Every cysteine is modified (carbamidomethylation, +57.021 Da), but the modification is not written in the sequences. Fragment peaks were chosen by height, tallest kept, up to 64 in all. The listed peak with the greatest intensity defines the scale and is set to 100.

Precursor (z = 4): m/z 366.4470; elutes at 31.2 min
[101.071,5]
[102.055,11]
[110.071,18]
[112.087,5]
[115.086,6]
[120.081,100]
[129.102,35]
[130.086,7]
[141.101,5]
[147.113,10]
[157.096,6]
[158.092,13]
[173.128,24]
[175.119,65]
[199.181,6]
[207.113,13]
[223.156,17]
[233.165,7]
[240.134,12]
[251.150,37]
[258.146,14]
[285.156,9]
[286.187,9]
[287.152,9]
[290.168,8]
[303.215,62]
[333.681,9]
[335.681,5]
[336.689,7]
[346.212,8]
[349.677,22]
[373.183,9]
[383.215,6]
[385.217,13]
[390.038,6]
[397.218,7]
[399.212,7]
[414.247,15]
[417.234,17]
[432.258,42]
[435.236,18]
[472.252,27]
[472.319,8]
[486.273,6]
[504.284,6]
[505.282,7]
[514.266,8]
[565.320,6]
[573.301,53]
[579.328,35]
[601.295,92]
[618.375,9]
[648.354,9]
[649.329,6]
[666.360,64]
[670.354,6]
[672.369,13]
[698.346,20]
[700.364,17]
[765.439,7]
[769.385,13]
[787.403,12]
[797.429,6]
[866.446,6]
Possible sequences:
1. PSIRDEVSFEKR: 99%
Calculated mass: 1461.7576 Da
Precursor mass error: +0.9 ppm
Intensity explained: 53%
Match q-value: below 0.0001
Protein match: Autophagy-related protein (TGME49_254120, A0A125YKY6)
Species: Toxoplasma gondii
Matched peaks:
102.055	E immonium
112.087	R-17 immonium
120.081	F immonium
157.096	a2
158.092	y1-17
175.119	y1
240.134	EK-18 internal
258.146	EK internal
285.156	b5^2
286.187	y2-17
290.168	y4^2
303.215	y2
333.681	y5^2
349.677	b6^2
383.215	y6^2
399.212	b7^2
414.247	y3-18
432.258	y3
472.252	SIRD internal
514.266	IRDE internal
579.328	y4
648.354	y5-18
649.329	y5-17
666.360	y5
670.354	a6
698.346	b6
765.439	y6
797.429	b7
866.446	b8-18

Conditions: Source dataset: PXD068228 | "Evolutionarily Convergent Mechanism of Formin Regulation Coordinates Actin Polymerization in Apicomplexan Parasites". Sample origin: Toxoplasma gondii ME49. Sample details: strain: ME49; extract: in-gel tryptic digest. Proteins were digested with trypsin. The peptides were measured on Orbitrap Eclipse.